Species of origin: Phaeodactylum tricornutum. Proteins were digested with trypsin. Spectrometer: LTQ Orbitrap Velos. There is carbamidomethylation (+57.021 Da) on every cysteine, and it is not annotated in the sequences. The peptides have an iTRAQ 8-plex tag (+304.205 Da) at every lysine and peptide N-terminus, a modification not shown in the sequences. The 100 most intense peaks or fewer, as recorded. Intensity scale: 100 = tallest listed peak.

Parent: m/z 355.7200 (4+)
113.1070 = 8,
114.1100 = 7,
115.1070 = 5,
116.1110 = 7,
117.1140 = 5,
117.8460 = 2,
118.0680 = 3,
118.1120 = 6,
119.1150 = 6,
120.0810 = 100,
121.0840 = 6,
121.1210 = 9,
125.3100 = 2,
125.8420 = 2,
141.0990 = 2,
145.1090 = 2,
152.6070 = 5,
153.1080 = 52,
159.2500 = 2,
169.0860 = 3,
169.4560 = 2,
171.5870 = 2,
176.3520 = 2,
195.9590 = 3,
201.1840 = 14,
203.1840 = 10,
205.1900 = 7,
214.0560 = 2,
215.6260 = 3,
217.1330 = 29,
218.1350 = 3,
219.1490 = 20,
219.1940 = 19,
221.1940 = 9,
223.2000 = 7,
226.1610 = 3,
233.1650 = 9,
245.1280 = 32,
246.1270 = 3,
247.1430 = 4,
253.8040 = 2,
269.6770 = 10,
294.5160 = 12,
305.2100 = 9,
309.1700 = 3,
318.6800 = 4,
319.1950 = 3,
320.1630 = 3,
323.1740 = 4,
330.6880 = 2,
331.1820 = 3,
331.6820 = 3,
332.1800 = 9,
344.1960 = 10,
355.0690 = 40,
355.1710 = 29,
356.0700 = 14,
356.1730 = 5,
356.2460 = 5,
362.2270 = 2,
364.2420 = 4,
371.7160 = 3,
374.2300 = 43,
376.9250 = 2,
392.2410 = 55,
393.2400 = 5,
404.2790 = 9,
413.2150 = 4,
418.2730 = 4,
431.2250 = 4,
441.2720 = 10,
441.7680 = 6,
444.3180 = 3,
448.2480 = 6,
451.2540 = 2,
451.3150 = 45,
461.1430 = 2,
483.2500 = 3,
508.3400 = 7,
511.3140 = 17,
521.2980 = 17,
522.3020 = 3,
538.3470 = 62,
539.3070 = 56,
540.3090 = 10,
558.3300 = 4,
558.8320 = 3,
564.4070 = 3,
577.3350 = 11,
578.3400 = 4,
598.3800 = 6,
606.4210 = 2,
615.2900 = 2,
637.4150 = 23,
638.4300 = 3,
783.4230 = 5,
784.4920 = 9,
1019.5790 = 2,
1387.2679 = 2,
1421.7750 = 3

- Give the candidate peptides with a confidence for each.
  SFPFVSK
Posterior probability: 90%

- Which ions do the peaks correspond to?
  {"451.32": "y(1)", "226.16": "y(1)(2+)", "538.35": "y(2)", "269.68": "y(2)(2+)", "637.42": "y(3)", "441.27": "y(5)(2+)", "392.24": "b(1)", "539.31": "b(2)", "783.42": "b(4)", "521.30": "b(2)-H2O", "364.24": "a(1)", "511.31": "a(2)", "217.13": "int. FP-CO", "219.15": "int. FV-CO", "245.13": "int. FP", "247.14": "int. FV", "344.20": "int. PFV", "431.23": "int. PFVS", "305.21": "whole tag", "113.11": "reporter", "114.11": "reporter", "115.11": "reporter", "116.11": "reporter", "117.11": "reporter", "118.11": "reporter", "119.12": "reporter", "121.12": "reporter", "218.14": "int. FP-CO M+1", "522.30": "b(2)-H2O M+1", "540.31": "b(2) M+1"}

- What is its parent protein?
  Carbamoyl phosphate synthase arginine-specific large chain (PHATRDRAFT_24195, B7GEG8), residues 1216 to 1222.

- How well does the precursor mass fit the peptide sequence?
  Error in ppm: +8.8 (calculated m/z 355.7169).

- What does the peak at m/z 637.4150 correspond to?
  The signal at m/z 637.4150 is annotated y(3): the last 3 residues (VSK), charge 1+.